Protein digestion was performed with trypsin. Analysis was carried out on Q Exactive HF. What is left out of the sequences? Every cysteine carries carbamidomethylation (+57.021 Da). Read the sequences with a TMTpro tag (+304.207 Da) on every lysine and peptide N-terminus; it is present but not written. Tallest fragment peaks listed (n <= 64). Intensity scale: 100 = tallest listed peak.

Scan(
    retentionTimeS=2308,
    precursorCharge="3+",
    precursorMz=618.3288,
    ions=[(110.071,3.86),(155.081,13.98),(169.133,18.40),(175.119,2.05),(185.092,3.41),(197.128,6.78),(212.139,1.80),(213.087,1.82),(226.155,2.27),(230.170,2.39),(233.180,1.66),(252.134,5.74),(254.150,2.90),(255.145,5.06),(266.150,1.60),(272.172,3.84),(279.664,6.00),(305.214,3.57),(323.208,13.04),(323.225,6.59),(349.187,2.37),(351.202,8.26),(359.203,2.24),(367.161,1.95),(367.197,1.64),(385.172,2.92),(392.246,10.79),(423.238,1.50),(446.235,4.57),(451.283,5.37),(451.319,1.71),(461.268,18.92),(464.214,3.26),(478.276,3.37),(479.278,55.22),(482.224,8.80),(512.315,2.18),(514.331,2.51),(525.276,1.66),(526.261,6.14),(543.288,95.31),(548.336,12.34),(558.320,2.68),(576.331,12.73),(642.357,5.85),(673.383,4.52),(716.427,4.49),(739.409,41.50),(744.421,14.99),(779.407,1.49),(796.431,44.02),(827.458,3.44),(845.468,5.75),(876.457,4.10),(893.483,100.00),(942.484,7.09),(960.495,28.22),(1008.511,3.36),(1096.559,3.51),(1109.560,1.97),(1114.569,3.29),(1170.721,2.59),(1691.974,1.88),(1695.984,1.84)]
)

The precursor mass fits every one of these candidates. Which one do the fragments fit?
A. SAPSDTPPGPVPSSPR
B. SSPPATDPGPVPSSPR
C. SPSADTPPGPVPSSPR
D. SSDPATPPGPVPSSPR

Choose B, SSPPATDPGPVPSSPR. Number of matched b and y ions: 12 for A, 19 for B, 13 for C and 13 for D.

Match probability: 99%
Ions assigned:
mz,ion
155.081,internal PG
169.133,internal PV-CO
175.119,y1
185.092,internal SP
197.128,internal PV
213.087,internal DP
252.134,internal PGP
254.150,internal GPV
255.145,y2-NH3
266.150,internal PPA
272.172,y2
305.214,cleaved tag
351.202,internal PGPV
359.203,y3
367.161,internal DPGP
367.197,internal PPAT
385.172,internal PATD
392.246,b1
446.235,y4
451.283,a2
461.268,b2-H2O
479.278,b2
482.224,internal PPATD
525.276,y5-H2O
526.261,y5-NH3
543.288,y5
548.336,a3
558.320,b3-H2O
576.331,b3
642.357,y6
673.383,b4
716.427,a5
739.409,y7
744.421,b5
779.407,y8-NH3
796.431,y8
827.458,b6-H2O
845.468,b6
876.457,y9-NH3
893.483,y9
942.484,b7-H2O
960.495,b7
1008.511,y10
1096.559,b9-H2O
1109.560,y11
1114.569,b9